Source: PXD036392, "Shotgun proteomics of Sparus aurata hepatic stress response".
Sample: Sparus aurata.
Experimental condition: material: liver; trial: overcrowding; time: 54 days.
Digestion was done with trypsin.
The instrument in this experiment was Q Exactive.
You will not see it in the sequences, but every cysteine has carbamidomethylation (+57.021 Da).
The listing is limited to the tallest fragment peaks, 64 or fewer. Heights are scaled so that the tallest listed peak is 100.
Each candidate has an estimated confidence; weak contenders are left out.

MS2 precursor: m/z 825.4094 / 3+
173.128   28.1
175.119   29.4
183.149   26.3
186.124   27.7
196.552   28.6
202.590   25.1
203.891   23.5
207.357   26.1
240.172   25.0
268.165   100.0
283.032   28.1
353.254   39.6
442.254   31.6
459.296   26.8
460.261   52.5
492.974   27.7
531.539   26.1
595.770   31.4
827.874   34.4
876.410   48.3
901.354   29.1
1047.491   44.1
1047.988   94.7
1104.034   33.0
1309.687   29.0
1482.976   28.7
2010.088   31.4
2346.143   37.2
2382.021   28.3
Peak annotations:
268.165 b3
1047.988 y17++ M+1
460.261 y3
876.410 y14++
1047.491 y17++
1104.034 y18++
442.254 y3-H2O
595.770 y9++
175.119 y1
240.172 a3
Possible identities: {"GPLLVQDVVFTDEMAHFDRER": "90%"}
Mods: none; Formula: C109H168N30O34S; Error: +0.2 ppm; Explained intensity: 47%; Cleavages seen: 6 of 20